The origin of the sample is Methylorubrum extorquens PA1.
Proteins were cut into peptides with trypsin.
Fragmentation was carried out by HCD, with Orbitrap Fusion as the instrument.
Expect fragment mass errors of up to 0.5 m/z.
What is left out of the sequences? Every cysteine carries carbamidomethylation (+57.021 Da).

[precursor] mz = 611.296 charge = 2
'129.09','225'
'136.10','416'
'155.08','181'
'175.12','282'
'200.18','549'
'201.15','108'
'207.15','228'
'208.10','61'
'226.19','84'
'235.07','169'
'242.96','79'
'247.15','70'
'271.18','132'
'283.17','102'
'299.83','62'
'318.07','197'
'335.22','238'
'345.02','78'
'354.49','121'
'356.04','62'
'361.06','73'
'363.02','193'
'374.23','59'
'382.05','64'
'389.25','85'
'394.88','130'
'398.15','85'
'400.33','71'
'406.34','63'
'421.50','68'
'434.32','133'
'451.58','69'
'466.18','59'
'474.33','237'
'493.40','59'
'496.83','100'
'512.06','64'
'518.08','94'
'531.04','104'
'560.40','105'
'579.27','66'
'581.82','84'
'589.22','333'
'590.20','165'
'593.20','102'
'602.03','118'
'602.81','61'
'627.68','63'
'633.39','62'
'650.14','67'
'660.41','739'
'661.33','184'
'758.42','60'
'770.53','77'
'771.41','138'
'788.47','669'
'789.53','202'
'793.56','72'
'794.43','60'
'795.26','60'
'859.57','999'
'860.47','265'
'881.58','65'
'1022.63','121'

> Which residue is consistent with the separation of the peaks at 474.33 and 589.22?
A difference of 114.89 is observed; it matches aspartate (D), residue mass 115.03.

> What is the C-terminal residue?
Arginine, R.

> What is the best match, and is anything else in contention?
GAAYAQADEAVR (confidence 0.99)

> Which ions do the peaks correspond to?
129.09: b2+; 136.10: imm(Y); 175.12: y1+; 200.18: b3+; 335.22: a4+; 394.88: y7++; 406.34: a5+; 434.32: b5+; 474.33: y4+; 512.06: y9++; 589.22: y5+; 590.20: y5+ isotope; 633.39: b7+; 660.41: y6+; 661.33: y6+ isotope; 770.53: y7-H2O+; 771.41: y7-NH3+; 788.47: y7+; 789.53: y7+ isotope; 859.57: y8+; 860.47: y8+ isotope; 1022.63: y9+

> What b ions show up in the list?
b2, b3, b5 and b7.

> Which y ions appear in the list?
y1, y4, y5, y6, y7, y8 and y9.

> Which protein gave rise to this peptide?
Oxalyl-CoA decarboxylase (oxc, A0AAX3WLK0), residues 237 to 248; the same sequence is also encoded elsewhere (other genes: 1).

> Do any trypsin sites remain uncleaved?
None were missed.